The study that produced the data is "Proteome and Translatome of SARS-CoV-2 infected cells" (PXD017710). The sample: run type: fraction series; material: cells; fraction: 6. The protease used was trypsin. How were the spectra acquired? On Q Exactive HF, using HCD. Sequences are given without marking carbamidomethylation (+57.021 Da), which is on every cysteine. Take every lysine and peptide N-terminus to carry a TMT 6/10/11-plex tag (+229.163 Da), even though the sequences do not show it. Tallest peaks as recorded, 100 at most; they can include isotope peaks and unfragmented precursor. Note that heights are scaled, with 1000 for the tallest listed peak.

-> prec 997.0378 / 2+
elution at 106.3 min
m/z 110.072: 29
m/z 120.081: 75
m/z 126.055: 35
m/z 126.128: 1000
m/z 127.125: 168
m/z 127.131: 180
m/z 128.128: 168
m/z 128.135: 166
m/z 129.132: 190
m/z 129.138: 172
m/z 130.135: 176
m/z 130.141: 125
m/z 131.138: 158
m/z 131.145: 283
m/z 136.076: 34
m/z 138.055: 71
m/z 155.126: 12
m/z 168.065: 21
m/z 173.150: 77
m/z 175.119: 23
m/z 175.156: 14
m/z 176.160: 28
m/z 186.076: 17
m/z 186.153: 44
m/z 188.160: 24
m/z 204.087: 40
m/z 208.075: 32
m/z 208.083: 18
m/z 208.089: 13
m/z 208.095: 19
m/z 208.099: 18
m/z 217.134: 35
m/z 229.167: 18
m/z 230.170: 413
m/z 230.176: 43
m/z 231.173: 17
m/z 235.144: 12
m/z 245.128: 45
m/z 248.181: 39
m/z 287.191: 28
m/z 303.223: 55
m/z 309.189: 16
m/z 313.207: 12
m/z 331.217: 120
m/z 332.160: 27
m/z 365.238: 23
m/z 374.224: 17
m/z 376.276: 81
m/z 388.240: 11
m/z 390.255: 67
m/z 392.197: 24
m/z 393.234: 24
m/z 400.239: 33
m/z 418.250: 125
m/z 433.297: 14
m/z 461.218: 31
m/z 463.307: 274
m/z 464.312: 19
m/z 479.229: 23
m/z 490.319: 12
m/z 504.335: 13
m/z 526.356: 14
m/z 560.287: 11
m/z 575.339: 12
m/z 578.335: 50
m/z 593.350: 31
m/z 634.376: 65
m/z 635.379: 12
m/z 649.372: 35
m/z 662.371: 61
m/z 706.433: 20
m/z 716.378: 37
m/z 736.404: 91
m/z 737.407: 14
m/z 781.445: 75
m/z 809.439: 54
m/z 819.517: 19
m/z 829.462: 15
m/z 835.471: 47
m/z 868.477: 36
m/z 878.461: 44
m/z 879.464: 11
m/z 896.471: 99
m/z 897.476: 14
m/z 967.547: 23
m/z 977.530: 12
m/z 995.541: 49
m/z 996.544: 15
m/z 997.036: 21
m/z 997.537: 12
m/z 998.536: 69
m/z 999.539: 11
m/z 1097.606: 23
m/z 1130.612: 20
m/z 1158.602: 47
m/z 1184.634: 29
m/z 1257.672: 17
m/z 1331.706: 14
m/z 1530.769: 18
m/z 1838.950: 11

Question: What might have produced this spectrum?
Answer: TSPFFSVYVSADSK
Match probability: 99%

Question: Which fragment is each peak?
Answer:
imm F: 120.081
tag reporter: 126.128
tag reporter: 127.125
tag reporter: 127.131
tag reporter: 128.128
tag reporter: 128.135
tag reporter: 129.132
tag reporter: 129.138
tag reporter: 130.135
tag reporter: 130.141
tag reporter: 131.138
tag reporter: 131.145
imm Y: 136.076
int PF-CO: 217.134
cleaved tag: 230.170
cleaved tag iso1: 231.173
int PF: 245.128
a1: 303.223
b1: 331.217
int SPF: 332.160
y1: 376.276
a2: 390.255
int PFF: 392.197
b2-H2O: 400.239
b2: 418.250
y2: 463.307
y2 iso1: 464.312
int SPFF: 479.229
y3: 578.335
a4: 634.376
a4 iso1: 635.379
y4: 649.372
b4: 662.371
y5: 736.404
y5 iso1: 737.407
a5: 781.445
b5: 809.439
y6: 835.471
a6: 868.477
b6-H2O: 878.461
b6-H2O iso1: 879.464
b6: 896.471
b6 iso1: 897.476
b7-H2O: 977.530
p++: 997.036
p++ iso1: 997.537
y8: 1097.606
a8: 1130.612
b8: 1158.602
y9: 1184.634
b9: 1257.672
y10: 1331.706
b12: 1530.769

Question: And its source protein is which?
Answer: Endothelin-converting enzyme 1 (ECE1, P42892), residues 233 to 246.

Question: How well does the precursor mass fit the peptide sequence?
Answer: We calculate m/z 997.0378, so the error is 0.0 ppm.

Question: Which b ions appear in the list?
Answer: b1, b2, b4, b5, b6, b8, b9 and b12.